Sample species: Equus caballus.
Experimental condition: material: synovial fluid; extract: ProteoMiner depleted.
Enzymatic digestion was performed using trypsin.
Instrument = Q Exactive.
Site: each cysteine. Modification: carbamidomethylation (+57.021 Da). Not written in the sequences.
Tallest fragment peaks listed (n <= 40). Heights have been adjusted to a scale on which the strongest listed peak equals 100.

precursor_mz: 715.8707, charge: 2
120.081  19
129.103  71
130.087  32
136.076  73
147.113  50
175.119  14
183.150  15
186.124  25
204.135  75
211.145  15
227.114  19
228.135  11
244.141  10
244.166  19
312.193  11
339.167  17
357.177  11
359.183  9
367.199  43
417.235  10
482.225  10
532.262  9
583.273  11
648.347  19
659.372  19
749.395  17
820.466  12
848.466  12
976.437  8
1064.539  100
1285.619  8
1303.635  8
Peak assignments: 147.113 is y1 | 204.135 is y2 | 367.199 is y3 | 482.225 is y4 | 583.273 is y5 | 244.141 is b2 | 648.347 is b5 | 749.395 is b6 | 848.466 is b7 | 1064.539 is b9 | 129.103 is y1-H2O | 130.087 is y1-NH3 | 186.124 is y2-H2O | 227.114 is b2-NH3 | 820.466 is a7 | 136.076 is Imm-Y
Ranked matches:
1. SRYLQTVTDYGK: 99%
Elemental formula: C63H99N17O21
Mass error: +4.7 ppm
Explained intensity: 74%
Bonds covered: 8 of 11
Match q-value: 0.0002
Protein match: Apolipoprotein A-II (APOA2, P83704)
Taxon: Equus caballus